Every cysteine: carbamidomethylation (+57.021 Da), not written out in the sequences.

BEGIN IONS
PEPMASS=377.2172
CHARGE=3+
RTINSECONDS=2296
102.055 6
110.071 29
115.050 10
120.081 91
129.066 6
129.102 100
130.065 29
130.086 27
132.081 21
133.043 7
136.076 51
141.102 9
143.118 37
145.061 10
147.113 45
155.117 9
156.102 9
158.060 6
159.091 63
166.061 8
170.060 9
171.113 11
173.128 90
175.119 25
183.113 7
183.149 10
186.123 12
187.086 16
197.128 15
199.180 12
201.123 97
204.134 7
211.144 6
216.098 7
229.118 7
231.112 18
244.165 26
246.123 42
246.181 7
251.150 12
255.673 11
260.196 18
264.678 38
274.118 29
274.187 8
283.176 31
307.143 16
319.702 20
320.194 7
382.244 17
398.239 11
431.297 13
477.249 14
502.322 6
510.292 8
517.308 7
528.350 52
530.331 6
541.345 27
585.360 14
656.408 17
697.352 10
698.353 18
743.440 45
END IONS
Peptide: LSWSGAPGKVK - 99%
PTMs: none
Chemical formula: C52H84N14O14
Theoretical neutral mass: 1128.6291 Da
Intensity explained: 46%
Cleavages seen: 7 of 10
Taxon: Homo sapiens
Observed mass: 1128.630 Da
Stretches of unproven order: L1-S2, G5-A6, G8-K9
Peak assignments:
y1-H2O: 129.102
y1-NH3: 130.086
y1: 147.113
imm(W): 159.091
a2: 173.128
b2-H2O: 183.113
b2: 201.123
int(SGA): 216.098
y2: 246.181
y5++: 264.678
int(PGK): 283.176
y7-NH3++: 320.194
int(PGKV): 382.244
y4: 431.297
y5: 528.350
y7: 656.408
y8: 743.440

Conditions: This one is from Homo sapiens. Proteins were digested with trypsin. Fragmentation by HCD.